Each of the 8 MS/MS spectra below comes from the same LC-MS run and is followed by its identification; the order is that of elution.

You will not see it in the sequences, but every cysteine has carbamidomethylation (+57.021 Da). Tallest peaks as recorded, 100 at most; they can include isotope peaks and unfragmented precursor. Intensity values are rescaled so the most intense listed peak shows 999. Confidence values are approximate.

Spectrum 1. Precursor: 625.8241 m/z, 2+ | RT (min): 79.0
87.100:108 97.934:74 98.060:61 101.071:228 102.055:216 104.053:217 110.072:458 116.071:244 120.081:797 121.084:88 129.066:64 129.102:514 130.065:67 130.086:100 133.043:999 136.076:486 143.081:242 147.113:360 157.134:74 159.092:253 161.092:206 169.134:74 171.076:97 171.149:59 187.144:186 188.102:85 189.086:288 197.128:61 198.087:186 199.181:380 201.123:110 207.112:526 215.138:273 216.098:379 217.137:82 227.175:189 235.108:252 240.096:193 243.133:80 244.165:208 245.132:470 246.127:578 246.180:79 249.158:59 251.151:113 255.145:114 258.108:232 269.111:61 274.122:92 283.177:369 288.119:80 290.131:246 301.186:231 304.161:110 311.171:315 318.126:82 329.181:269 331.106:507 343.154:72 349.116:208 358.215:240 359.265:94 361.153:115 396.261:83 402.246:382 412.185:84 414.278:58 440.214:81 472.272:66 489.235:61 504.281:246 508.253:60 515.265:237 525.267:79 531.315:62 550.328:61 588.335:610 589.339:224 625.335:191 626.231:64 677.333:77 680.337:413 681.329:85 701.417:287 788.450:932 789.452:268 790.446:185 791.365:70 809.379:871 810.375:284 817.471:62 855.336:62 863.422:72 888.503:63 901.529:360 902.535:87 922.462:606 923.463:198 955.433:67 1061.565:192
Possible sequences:
1. STCLSLGGDLVK with an M+1 precursor	90%
Annotated peaks:
imm. C(cam): 133.04
y8: 788.45
y6: 588.34
y1-H2O: 129.10
b3-H2O: 331.11
y1: 147.11
y9: 901.53
b2: 189.09
y7: 701.42
y8 13C: 789.45
y6 13C: 589.34
b3: 349.12
a2: 161.09
y10: 1061.57
internal CLS: 361.15
y1-NH3: 130.09
b2-H2O: 171.08
y3: 359.27
y9 13C: 902.54
y2: 246.18
y5: 531.32

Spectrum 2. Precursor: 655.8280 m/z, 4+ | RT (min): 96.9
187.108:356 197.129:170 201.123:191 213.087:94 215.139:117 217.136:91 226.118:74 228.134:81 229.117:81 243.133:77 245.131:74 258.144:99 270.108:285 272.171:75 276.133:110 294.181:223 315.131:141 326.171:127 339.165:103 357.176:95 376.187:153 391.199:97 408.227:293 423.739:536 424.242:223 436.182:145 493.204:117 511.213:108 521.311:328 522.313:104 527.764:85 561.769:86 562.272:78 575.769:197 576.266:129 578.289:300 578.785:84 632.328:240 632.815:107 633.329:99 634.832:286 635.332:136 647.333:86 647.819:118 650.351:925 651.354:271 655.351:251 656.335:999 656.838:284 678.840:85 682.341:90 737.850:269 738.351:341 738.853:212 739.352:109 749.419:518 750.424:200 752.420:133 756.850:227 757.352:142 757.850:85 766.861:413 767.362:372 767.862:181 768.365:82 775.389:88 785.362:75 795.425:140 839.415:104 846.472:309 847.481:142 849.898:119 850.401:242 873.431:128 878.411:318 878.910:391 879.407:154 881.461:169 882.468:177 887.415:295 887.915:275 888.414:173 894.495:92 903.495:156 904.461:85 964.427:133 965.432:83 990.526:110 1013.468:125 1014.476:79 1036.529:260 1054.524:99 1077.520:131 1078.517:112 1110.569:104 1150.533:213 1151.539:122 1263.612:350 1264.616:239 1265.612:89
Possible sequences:
1. SVLSYHYYHLPDGPSGPVELNFK with an M+1 precursor	99%
Annotated peaks:
y5: 650.35
y7++: 423.74
y6: 749.42
b13++: 766.86
b16-H2O++ 13C: 878.91
b13++ 13C: 767.36
b2: 187.11
b10: 1263.61
b12++: 738.35
y4: 521.31
b16-H2O++: 878.41
y7: 846.47
b16++: 887.42
y3: 408.23
internal PDG: 270.11
b16++ 13C: 887.92
y5 13C: 651.35
b7: 850.40
b10 13C: 1264.62
y2: 294.18
y7++ 13C: 424.24
b9: 1150.53
b12++ 13C: 738.85
y6 13C: 750.42
b9++: 575.77
internal LS: 201.12
b13++ 13C2: 767.86
b16++ 13C2: 888.41
internal PV: 197.13
y8: 903.50
b16-H2O++ 13C2: 879.41
y7 13C: 847.48
b9++ 13C: 576.27
internal LPD: 326.17
b8: 1013.47
b9 13C: 1151.54
b15-H2O++: 849.90
internal EL-CO: 215.14
y9: 990.53
b12++ 13C2: 739.35
internal PDGPSG: 511.21
y4 13C: 522.31
internal PSGP: 339.17
y3-NH3: 391.20
internal ELN: 357.18
internal PD: 213.09
b10 13C2: 1265.61
y13++: 678.84
b13++ 13C3: 768.37
internal VE: 229.12
internal LN: 228.13
b8 13C: 1014.48
internal EL: 243.13

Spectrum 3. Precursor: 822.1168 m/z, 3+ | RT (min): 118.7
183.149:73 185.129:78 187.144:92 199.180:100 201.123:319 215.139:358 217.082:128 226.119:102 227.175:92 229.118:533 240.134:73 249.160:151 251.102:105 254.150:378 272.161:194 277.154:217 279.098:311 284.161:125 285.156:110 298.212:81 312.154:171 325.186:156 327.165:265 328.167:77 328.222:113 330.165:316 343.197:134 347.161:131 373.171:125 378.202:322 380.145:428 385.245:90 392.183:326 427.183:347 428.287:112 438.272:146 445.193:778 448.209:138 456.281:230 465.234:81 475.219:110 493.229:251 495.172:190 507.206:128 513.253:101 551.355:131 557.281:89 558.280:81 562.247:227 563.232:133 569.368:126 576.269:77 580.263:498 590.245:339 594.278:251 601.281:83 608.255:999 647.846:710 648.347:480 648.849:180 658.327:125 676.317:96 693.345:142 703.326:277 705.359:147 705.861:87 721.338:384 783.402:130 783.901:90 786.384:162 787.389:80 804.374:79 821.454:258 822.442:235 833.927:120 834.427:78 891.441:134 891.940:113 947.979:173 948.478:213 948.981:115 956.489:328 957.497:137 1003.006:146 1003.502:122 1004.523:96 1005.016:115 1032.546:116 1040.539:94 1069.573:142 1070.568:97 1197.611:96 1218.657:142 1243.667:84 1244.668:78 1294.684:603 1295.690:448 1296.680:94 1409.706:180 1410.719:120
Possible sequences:
1. GTLIAILDTGVDPGALGLQTTSHGR with an M+1 precursor	99%
Annotated peaks:
y13++: 647.85
y13: 1294.68
y13++ 13C: 648.35
y13 13C: 1295.69
b3-H2O: 254.15
y9: 956.49
internal LDT: 330.17
b5: 456.28
y19++ 13C: 948.48
b3: 272.16
y13++ 13C2: 648.85
y14: 1409.71
y19++: 947.98
internal VDP: 312.15
y7: 786.38
internal LQT-H2O: 325.19
y14++: 705.36
b5-H2O: 438.27
y10: 1069.57
y9 13C: 957.50
y18++: 891.44
internal LQT: 343.20
b6-H2O: 551.36
y16++: 783.40
b6: 569.37
y6: 658.33
internal DTGV: 373.17
y17++: 833.93
y14 13C: 1410.72
y19++ 13C2: 948.98
y18++ 13C: 891.94
internal TLI: 328.22
a5: 428.29
internal PGA: 226.12
y10 13C: 1070.57
y20++: 1004.52
b4: 385.25
y16++ 13C: 783.90
y5: 557.28
y14++ 13C: 705.86
internal LIA: 298.21
y5 13C: 558.28
y7 13C: 787.39
y17++ 13C: 834.43

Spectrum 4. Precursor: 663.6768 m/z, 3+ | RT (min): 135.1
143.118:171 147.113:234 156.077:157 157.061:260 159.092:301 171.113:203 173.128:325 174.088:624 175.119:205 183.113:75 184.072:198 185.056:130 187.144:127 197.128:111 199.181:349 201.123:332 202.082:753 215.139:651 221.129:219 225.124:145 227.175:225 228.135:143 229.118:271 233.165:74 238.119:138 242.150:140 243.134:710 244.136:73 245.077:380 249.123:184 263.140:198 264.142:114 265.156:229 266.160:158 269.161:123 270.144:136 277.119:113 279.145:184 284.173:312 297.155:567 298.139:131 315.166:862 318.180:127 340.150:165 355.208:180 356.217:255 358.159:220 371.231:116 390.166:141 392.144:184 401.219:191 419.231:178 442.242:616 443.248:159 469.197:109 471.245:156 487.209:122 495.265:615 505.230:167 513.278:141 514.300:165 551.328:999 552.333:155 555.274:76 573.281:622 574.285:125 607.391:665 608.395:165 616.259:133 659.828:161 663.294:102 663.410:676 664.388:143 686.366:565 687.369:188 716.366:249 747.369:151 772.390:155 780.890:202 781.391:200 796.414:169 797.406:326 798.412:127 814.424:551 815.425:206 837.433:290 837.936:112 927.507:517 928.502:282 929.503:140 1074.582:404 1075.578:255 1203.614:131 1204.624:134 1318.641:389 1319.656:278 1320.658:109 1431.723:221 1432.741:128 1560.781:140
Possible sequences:
1. NSIIELDEFLQLMSAHK with an M+1 precursor	99%
Annotated peaks:
b3: 315.17
b2: 202.08
internal IE: 243.13
internal IE-CO: 215.14
a2: 174.09
y5: 573.28
y4: 442.24
b3-H2O: 297.16
y6: 686.37
y7: 814.42
y8: 927.51
y9: 1074.58
y11: 1318.64
internal DE: 245.08
internal II-CO: 199.18
internal SI: 201.12
y7-NH3: 797.41
internal SI-CO: 173.13
y2: 284.17
y14++: 837.43
y11 13C: 1319.66
internal LD: 229.12
y9 13C: 1075.58
internal IIE: 356.22
y12++: 716.37
y1: 147.11
internal II: 227.18
y12: 1431.72
internal ELD: 358.16
y7 13C: 815.43
y13++: 780.89
y13++ 13C: 781.39
b2-H2O: 184.07
y6 13C: 687.37
internal DEF: 392.14
internal EF-CO: 249.12
y3: 355.21
y7-H2O: 796.41
internal LDEF: 505.23
internal ELD-H2O: 340.15
y11++: 659.83
internal SIIE: 443.25
y2-H2O: 266.16
internal IELD: 471.25
internal IE-H2O: 225.12
internal LQ: 242.15
y13: 1560.78
y10 13C: 1204.62
y10: 1203.61
b3-NH3: 298.14
b2-NH3: 185.06
y7-NH3 13C: 798.41
y5 13C: 574.29
internal EF: 277.12
y14++ 13C: 837.94
y11 13C2: 1320.66
y5-H2O: 555.27
internal SI-H2O: 183.11
internal IE 13C: 244.14

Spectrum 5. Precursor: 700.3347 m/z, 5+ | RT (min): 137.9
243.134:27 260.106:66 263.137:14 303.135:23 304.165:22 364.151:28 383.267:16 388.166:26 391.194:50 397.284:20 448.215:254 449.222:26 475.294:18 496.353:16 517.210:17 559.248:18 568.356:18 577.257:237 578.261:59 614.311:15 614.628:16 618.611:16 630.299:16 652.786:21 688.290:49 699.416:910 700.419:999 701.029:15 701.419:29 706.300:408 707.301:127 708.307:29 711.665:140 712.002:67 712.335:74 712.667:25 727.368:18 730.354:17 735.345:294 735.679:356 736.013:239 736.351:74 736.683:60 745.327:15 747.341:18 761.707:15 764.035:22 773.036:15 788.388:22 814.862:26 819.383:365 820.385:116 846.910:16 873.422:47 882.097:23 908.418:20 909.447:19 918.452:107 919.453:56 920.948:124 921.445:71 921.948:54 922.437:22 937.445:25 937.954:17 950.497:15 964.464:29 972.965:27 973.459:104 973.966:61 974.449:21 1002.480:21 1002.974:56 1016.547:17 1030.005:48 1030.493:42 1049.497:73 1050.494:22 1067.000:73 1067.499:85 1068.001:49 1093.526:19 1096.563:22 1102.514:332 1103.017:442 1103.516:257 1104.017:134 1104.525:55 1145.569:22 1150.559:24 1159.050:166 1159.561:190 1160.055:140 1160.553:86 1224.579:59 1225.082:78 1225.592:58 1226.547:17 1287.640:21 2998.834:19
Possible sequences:
1. CVQELDVPHFHHELVYEAIMMVLEEGSER with an M+1 precursor	99%
Annotated peaks:
b18++ 13C: 1103.02
y6: 706.30
y7: 819.38
b18+++ 13C: 735.68
b18++: 1102.51
b18+++: 735.35
b18++ 13C2: 1103.52
y4: 448.22
b18+++ 13C2: 736.01
y5: 577.26
b19++ 13C: 1159.56
b19++: 1159.05
b17+++: 711.67
b19++ 13C2: 1160.06
b18++ 13C3: 1104.02
y6 13C: 707.30
b15++: 920.95
y7 13C: 820.39
y8: 918.45
b19++ 13C3: 1160.55
b17++ 13C: 1067.50
b20++ 13C: 1225.08
b17+++ 13C2: 712.34
b18+++ 13C3: 736.35
b17++: 1067.00
y9: 1049.50
b15++ 13C: 921.45
b17+++ 13C: 712.00
b2: 260.11
y5 13C: 578.26
b20++: 1224.58
b20++ 13C2: 1225.59
b16++ 13C: 1002.97
y8 13C: 919.45
b15++ 13C2: 921.95
y3: 391.19
b17++ 13C2: 1068.00
y6-H2O: 688.29
y6 13C2: 708.31
internal YEA: 364.15
internal EL: 243.13
b3: 388.17
y4 13C: 449.22
b13++: 814.86
b17+++ 13C3: 712.67
b19-NH3++: 1150.56
y9 13C: 1050.49
y2: 304.17
b16++: 1002.48
b18-H2O++: 1093.53
y13++: 747.34
y5-H2O: 559.25
b4: 517.21
b5: 630.30
b19+++: 773.04
b6: 745.33
internal VY: 263.14

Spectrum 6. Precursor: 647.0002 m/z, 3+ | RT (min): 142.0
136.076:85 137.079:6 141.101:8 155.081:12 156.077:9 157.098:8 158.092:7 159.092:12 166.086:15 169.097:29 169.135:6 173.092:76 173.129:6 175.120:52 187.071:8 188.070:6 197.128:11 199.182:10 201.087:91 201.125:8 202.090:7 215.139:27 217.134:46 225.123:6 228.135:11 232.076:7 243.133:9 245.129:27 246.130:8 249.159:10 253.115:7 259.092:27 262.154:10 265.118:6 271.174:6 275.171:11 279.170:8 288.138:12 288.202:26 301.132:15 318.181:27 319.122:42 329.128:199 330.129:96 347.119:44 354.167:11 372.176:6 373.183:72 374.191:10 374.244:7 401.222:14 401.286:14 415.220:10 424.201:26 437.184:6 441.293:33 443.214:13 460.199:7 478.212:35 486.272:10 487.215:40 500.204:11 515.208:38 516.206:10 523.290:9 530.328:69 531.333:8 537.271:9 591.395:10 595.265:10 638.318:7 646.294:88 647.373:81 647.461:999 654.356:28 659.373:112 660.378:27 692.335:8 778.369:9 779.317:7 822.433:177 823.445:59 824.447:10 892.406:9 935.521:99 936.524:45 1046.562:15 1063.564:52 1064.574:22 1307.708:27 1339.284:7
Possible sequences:
1. AEEISTPFQLYEELIR with an M+1 precursor	99%
Annotated peaks:
y6: 822.43
y5: 659.37
y7: 935.52
b2: 201.09
imm. Y: 136.08
a2: 173.09
y4: 530.33
y1: 175.12
y8: 1063.56
internal PF-CO: 217.13
y7 13C: 936.52
y10++: 654.36
internal EI-CO: 215.14
internal EE: 259.09
y5 13C: 660.38
internal PF: 245.13
y10: 1307.71
y2: 288.20
y8 13C: 1064.57
y8-NH3: 1046.56
y3: 401.29
b4: 443.21
internal EEI-H2O: 354.17
internal PFQL: 486.27
a4: 415.22
y8-H2O++: 523.29
internal EI: 243.13
internal PF 13C: 246.13
y4 13C: 531.33
internal IS: 201.13
b2 13C: 202.09
y1-NH3: 158.09
internal IS-CO: 173.13
internal EEI: 372.18
y2-NH3: 271.17
internal EI-H2O: 225.12
imm. Y 13C: 137.08

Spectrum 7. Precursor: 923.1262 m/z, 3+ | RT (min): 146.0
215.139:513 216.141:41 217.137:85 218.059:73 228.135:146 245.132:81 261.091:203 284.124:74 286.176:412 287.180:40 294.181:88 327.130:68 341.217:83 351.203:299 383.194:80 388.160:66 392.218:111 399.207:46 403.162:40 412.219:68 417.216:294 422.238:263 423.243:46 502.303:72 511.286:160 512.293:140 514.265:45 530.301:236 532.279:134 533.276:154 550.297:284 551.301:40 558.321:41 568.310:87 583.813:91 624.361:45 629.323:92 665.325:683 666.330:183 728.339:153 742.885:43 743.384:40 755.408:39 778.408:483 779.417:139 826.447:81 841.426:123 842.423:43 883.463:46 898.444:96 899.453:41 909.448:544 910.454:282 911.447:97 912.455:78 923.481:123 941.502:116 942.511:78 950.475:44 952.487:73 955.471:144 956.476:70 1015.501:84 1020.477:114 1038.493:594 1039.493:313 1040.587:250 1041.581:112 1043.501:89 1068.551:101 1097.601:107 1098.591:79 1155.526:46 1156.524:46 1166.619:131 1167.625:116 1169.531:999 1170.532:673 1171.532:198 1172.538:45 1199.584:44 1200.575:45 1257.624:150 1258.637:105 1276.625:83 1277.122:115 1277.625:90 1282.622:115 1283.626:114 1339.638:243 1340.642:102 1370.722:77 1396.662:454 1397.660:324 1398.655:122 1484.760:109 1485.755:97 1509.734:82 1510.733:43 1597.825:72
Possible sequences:
1. TLAMIKPDAVGCLGGIMEMIDQAGFK with an M+1 precursor	99%
Annotated peaks:
y10: 1169.53
y6: 665.33
y10 13C: 1170.53
y9: 1038.49
y8: 909.45
b2: 215.14
y7: 778.41
y13: 1396.66
b3: 286.18
y13 13C: 1397.66
y9 13C: 1039.49
y3: 351.20
b4: 417.22
y5: 550.30
y8 13C: 910.45
y4: 422.24
b10: 1040.59
y12: 1339.64
b5: 530.30
internal ME: 261.09
y10 13C2: 1171.53
y6 13C: 666.33
y5-NH3: 533.28
b12: 1257.62
internal AVG: 228.14
y7 13C: 779.42
y13 13C2: 1398.66
y24++ 13C: 1277.12
y11: 1282.62
y9-H2O: 1020.48
y11 13C: 1283.63
b10 13C: 1041.58
b15: 1484.76
b11: 1097.60
b12 13C: 1258.64
y12 13C: 1340.64
b15 13C: 1485.76
b12++: 629.32
y24++ 13C2: 1277.63
y2: 294.18
internal MI-CO: 217.14
y24++: 1276.63
internal LGGI: 341.22
y14: 1509.73
internal MI: 245.13
internal PDAV: 383.19
b13: 1370.72
internal PDA: 284.12
internal GC: 218.06
a5: 502.30
internal KPDA: 412.22
b4-H2O: 399.21
y4 13C: 423.24
y10 13C3: 1172.54
b23-H2O++: 1199.58
y14 13C: 1510.73
b15++: 742.89
b2 13C: 216.14
y5 13C: 551.30
b15++ 13C: 743.38
b3 13C: 287.18

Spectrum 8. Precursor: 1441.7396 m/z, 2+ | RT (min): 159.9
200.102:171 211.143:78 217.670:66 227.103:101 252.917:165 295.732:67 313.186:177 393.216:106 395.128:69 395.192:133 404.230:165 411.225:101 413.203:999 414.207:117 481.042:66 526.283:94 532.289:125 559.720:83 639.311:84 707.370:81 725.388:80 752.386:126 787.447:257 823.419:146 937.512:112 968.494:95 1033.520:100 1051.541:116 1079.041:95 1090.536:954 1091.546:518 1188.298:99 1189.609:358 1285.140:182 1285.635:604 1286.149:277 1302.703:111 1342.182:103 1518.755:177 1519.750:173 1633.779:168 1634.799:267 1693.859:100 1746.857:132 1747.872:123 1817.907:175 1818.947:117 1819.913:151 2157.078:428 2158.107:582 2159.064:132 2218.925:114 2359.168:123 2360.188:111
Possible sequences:
1. QALPLSDPELALDSELVGMDAALQWAK with an M+1 precursor	99%
Annotated peaks:
internal PLSD: 413.20
y10: 1090.54
y12-NH3: 1285.64
y10 13C: 1091.55
y20: 2157.08
y11: 1189.61
y7: 787.45
y24++: 1285.14
y14: 1518.76
b3: 313.19
y17: 1817.91
y14 13C: 1519.75
b2: 200.10
y15: 1633.78
y3: 404.23
y16: 1746.86
y4: 532.29
y22: 2359.17
y16 13C: 1747.87
internal PLSD 13C: 414.21
y22 13C: 2360.19
y12: 1302.70
b4-NH3: 393.22
internal PELA: 411.23
internal PE: 227.10
y9: 1033.52
y20++: 1079.04
b7-H2O: 707.37
b7: 725.39
internal LP: 211.14

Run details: Source organism: Nematostella vectensis. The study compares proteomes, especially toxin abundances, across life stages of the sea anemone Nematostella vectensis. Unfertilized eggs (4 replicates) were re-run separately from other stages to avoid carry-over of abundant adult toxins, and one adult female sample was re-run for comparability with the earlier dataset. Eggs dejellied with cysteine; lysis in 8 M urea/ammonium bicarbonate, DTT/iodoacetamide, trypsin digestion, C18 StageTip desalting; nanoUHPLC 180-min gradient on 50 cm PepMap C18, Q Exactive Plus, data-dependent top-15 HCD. The proteins had been digested by trypsin. Frag. method: HCD.